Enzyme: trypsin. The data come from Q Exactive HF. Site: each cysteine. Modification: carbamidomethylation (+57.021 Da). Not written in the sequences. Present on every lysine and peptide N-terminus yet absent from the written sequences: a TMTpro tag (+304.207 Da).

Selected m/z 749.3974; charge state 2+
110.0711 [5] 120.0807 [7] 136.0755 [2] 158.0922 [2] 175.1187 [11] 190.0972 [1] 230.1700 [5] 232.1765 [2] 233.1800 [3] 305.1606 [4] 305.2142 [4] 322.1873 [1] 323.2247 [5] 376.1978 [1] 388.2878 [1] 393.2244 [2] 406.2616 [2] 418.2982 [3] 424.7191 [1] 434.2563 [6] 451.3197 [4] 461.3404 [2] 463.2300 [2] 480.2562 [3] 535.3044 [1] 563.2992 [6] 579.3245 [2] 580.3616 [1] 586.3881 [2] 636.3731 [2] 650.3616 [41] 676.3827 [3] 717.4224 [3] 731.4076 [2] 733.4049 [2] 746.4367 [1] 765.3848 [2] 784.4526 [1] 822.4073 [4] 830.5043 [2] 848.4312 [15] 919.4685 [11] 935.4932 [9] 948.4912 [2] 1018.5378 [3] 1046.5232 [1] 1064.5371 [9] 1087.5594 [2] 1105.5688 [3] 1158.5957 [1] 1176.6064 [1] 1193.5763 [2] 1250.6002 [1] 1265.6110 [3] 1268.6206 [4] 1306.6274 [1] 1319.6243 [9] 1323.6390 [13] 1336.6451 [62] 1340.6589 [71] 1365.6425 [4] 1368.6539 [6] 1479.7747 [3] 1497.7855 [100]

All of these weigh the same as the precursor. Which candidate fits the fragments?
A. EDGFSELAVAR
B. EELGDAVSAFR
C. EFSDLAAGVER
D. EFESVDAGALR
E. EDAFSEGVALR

It's B: EELGDAVSAFR.

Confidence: 99%
Fragment ions: {"120.08": "imm F", "158.09": "y_1-NH3+", "175.12": "y_1+", "305.16": "y_2-NH3+", "305.21": "cleaved tag", "322.19": "y_2+", "376.20": "y_3-NH3+", "393.22": "y_3+", "406.26": "a_1+", "434.26": "b_1+", "463.23": "y_4-NH3+", "480.26": "y_4+", "535.30": "a_2+", "563.30": "b_2+", "579.32": "y_5+", "650.36": "y_6+", "676.38": "b_3+", "733.40": "b_4+", "765.38": "y_7+", "822.41": "y_8+", "848.43": "b_5+", "919.47": "b_6+", "935.49": "y_9+", "1018.54": "b_7+", "1046.52": "y_10-H2O+", "1064.54": "y_10+", "1087.56": "b_8-H2O+", "1105.57": "b_8+", "1158.60": "b_9-H2O+", "1176.61": "b_9+", "1497.79": "p+"}